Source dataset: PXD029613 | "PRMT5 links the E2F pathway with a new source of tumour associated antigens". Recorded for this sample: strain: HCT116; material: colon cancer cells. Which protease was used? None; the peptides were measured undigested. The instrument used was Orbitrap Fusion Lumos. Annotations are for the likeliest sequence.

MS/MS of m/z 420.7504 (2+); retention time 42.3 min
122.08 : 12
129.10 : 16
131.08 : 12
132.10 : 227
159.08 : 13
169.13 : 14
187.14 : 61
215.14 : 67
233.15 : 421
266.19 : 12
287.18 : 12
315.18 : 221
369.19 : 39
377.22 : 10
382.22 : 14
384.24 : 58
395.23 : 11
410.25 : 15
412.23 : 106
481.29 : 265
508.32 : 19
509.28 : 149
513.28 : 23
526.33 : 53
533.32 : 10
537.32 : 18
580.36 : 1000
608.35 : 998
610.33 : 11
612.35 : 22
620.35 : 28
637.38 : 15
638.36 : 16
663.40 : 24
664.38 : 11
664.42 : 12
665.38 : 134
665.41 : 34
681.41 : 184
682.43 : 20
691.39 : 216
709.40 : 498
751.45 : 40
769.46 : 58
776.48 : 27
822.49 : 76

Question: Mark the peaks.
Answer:
a(2): 131.08
y(1): 132.10
b(2): 159.08
y(2)-H2O: 215.14
y(2): 233.15
a(3): 287.18
b(3): 315.18
a(4): 384.24
int(PPVT): 395.23
b(4): 412.23
a(5): 481.29
y(5)-H2O: 508.32
b(5): 509.28
y(5): 526.33
a(6): 580.36
b(6): 608.35
y(6)-H2O: 664.42
a(7): 681.41
y(6): 682.43
b(7)-H2O: 691.39
b(7): 709.40
y(7)-H2O: 751.45
y(7): 769.46

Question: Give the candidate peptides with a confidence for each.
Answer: ASRPPVTL
Reliability: confident

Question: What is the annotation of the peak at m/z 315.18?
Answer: The peak at m/z 315.18 belongs to b(3), i.e. the first 3 residues (ASR), charge 1+.